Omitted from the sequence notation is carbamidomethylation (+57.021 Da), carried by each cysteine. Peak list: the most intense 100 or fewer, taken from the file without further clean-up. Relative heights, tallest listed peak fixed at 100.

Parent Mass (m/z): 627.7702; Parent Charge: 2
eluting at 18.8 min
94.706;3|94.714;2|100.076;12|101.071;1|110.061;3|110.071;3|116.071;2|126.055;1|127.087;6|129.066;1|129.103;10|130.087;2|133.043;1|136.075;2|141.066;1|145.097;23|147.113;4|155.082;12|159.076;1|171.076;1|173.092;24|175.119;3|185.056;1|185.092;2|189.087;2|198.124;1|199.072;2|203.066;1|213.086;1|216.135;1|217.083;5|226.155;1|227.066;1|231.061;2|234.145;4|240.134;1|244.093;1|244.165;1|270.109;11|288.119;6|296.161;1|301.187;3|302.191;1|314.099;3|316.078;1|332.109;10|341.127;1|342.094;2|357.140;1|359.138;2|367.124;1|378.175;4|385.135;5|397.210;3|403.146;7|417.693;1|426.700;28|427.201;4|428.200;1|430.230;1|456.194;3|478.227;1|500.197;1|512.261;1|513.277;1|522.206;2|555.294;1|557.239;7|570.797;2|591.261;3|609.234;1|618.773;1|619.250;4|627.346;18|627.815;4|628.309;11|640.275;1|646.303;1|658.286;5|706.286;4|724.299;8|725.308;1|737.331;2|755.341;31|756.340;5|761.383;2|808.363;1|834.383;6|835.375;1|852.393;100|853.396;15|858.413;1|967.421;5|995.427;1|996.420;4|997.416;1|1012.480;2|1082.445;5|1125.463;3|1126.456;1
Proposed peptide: ATDDPPTCYSK 99%
Formula: C52H79N13O21S; Mass error: +1.9 ppm; Share of listed intensity explained: 74%; Backbone bonds with an ion: 9 of 10; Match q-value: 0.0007; Measured neutral mass: 1253.526 Da; Peptide ends: one end was not made by the enzyme; Residues the ladder does not order: A1-T2
Ions assigned: 129.103 y1-H2O, 130.087 y1-NH3, 133.043 immonium C(cam), 136.075 immonium Y, 145.097 a2, 147.113 y1, 155.082 b2-H2O, 173.092 b2, 185.092 DP-CO internal, 189.087 TD-CO internal, 199.072 TD-H2O internal, 203.066 DD-CO internal, 213.086 DP internal, 216.135 y2-H2O, 217.083 TD internal, 231.061 DD internal, 234.145 y2, 270.109 b3-H2O, 288.119 b3, 296.161 PPT internal, 314.099 TDD-H2O internal, 332.109 TDD internal, 341.127 PTC-H2O internal, 359.138 PTC internal, 378.175 y6++, 385.135 b4-H2O, 397.210 y3, 403.146 b4, 417.693 y7-H2O++, 426.700 y7++, 427.201 y7++ 13C, 456.194 PPTC internal, 500.197 b5, 522.206 PTCY internal, 557.239 y4, 609.234 PTCYS internal, 640.275 y5-H2O, 658.286 y5, 706.286 PPTCYS internal, 737.331 y6-H2O, 755.341 y6, 756.340 y6 13C, 834.383 y7-H2O, 852.393 y7, 853.396 y7 13C, 967.421 y8, 1082.445 y9

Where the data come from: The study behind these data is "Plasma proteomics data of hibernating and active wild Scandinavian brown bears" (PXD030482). Taxon: Ursus arctos arctos. Recorded for this sample: material: blood plasma (EDTA); extract: 50K MWCO filter permeate. Protease for the digest: trypsin. These are HCD spectra acquired on Q Exactive HF.